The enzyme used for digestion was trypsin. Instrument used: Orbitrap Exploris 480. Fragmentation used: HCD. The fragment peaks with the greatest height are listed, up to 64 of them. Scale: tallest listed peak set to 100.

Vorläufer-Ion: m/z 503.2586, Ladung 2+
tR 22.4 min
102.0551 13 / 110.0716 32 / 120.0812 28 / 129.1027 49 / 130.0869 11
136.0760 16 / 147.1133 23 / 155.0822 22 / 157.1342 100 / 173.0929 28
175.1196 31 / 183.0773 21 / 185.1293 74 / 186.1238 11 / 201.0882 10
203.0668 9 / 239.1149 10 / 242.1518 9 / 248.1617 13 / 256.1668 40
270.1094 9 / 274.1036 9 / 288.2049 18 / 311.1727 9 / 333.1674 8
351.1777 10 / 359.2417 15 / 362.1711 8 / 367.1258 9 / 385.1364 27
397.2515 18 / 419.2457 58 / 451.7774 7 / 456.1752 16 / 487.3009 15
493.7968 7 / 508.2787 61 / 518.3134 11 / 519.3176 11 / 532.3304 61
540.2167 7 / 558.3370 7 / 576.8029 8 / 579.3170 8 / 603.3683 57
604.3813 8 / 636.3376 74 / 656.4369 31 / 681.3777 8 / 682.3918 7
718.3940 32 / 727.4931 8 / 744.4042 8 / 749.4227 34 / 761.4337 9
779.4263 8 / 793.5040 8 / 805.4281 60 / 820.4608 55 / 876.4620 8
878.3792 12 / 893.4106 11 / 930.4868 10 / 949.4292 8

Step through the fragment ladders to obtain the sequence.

The 2+ precursor ion, m/z 503.2586, has neutral mass 1004.503 Da.

Start at 19.018 (water plus a proton) and follow the y series from the C-terminus:
y1 175.1196: +156.1018 = R
y2 288.2049: +113.0853 = L/I
y3 419.2457: +131.0408 = M
y4 532.3304: +113.0847 = L/I
y5 603.3683: +71.0379 = A
y6 718.3940: +115.0257 = D
y7 805.4281: +87.0341 = S
y8 876.4620: +71.0339 = A
Last y ion to whole peptide (MH+): 129.05 = E

EASDALMLR matches; calculated mass 1004.496 Da. These steps cannot tell L from I.

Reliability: 99%
Ion assignments: a1+ = 102.0551 | a2+ = 173.0929 | y1+ = 175.1196 | b2-H2O+ = 183.0773 | b2+ = 201.0882 | b3-H2O+ = 270.1094 | ASD internal = 274.1036 | y2+ = 288.2049 | b4-H2O+ = 385.1364 | y3+ = 419.2457 | b5-H2O+ = 456.1752 | y4+ = 532.3304 | y5+ = 603.3683 | y6+ = 718.3940 | y7+ = 805.4281 | y8+ = 876.4620
Likely interfering peptide: ALALGAPYTK/2 at m/z 502.80, with y1+ = 147.1133 | b2+ = 185.1293 | y2+ = 248.1617 | b3+ = 256.1668 | y4+ = 508.2787 | y5+ = 579.3170 | y6+ = 636.3376 | y7+ = 749.4227 | y8+ = 820.4608